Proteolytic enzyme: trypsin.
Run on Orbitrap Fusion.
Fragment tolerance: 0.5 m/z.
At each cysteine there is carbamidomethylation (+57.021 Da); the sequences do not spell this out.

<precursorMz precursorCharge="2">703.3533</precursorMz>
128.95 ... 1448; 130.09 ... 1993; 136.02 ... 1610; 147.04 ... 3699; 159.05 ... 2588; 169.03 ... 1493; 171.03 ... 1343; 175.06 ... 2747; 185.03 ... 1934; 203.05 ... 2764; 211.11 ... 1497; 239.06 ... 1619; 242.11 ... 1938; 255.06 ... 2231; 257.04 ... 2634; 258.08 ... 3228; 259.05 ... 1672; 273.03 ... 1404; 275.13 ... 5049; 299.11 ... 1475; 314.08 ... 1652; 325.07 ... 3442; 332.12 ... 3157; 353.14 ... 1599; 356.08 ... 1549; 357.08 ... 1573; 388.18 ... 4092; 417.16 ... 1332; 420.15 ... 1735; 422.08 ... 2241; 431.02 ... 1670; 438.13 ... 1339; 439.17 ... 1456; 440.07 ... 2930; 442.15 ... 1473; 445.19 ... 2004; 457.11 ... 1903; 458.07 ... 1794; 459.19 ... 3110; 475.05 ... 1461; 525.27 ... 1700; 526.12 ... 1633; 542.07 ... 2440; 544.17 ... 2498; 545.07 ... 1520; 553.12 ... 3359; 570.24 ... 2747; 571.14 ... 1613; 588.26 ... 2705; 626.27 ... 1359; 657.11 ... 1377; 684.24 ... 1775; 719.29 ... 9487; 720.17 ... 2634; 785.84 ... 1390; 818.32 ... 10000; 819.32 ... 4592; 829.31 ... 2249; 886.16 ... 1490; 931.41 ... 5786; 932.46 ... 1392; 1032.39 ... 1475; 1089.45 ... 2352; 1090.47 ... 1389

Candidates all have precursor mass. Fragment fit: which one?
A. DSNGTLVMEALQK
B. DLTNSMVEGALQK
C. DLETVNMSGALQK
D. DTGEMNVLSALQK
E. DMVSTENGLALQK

Option A. Matched fragment ions of the b and y series: 13 for A, 5 for B, 5 for C, 4 for D and 4 for E.

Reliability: confident, 99%
Peak annotations: 147.04: y1 | 275.13: y2 | 388.18: y3 | 459.19: y4 | 588.26: y5 | 719.29: y6 | 931.41: y8 | 1032.39: y9 | 1089.45: y10 | 203.05: b2 | 475.05: b5 | 257.04: y2-H2O | 258.08: y2-NH3 | 442.15: y4-NH3 | 185.03: b2-H2O | 299.11: b3-H2O | 356.08: b4-H2O | 357.08: b4-NH3 | 457.11: b5-H2O | 175.06: a2 | 570.24: y5-H2O or b6-H2O | 818.32: y7 or b8 | 720.17: y6 isotope | 932.46: y8 isotope | 1090.47: y10 isotope